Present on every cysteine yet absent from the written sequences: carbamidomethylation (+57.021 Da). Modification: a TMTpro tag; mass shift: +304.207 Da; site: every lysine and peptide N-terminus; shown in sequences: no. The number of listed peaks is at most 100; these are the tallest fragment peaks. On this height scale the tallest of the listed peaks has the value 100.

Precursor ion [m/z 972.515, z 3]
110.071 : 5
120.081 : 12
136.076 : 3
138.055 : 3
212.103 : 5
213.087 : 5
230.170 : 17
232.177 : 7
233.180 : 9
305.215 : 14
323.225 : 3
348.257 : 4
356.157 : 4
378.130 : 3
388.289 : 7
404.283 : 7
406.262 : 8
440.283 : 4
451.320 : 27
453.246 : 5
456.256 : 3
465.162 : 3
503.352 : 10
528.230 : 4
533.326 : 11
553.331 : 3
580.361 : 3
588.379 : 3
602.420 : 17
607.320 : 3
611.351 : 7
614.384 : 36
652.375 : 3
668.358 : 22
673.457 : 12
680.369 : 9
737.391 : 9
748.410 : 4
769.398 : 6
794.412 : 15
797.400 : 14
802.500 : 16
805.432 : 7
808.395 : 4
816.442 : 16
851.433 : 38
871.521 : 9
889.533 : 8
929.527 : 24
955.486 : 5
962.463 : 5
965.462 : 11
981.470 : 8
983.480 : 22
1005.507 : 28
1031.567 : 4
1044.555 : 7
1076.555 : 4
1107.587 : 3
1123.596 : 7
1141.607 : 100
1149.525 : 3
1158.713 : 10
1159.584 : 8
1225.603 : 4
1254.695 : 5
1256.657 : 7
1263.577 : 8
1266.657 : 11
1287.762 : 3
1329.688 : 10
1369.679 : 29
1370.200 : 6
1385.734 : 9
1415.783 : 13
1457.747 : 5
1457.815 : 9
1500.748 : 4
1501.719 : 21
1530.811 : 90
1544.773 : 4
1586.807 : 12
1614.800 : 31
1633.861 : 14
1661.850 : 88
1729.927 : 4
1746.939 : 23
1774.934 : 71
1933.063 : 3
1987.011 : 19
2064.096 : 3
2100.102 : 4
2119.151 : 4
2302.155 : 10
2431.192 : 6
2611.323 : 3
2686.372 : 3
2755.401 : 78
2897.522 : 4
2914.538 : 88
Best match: TFDEWKDMIPDLSDYK (prob. 99%)
Mods: only the fixed ones
Formula: C115[13C]21H206N22[15N]6O39S
Intensity explained: 50%
Bond coverage: 14 of 15
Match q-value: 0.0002
Species: Rattus norvegicus
Neutral mass: 2914.523 Da
Assignments: 451.32 -> y1; 614.38 -> y2; 816.44 -> y4; 929.53 -> y5; 1044.56 -> y6; 1141.61 -> y7; 1254.70 -> y8; 1385.73 -> y9; 1500.75 -> y10; 1933.06 -> y11; 2119.15 -> y12; 406.26 -> b1; 553.33 -> b2; 668.36 -> b3; 797.40 -> b4; 983.48 -> b5; 1415.78 -> b6; 1530.81 -> b7; 1661.85 -> b8; 1774.93 -> b9; 1987.01 -> b11; 2100.10 -> b12; 2302.16 -> b14; 1123.60 -> y7-H2O; 965.46 -> b5-H2O; 955.49 -> a5; 1633.86 -> a8; 1746.94 -> a9; 213.09 -> internal PD; 528.23 -> internal PDLSD; 120.08 -> imm. F; 136.08 -> imm. Y; 305.22 -> intact tag

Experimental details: Species: Rattus norvegicus. Conditions of this sample: material: hippocampus; time: aged (70 weeks old at start); tmt mix: ethanol gavage and water gavage rats; fraction: 8. Cleavage enzyme: trypsin. MS instrument: Q Exactive HF.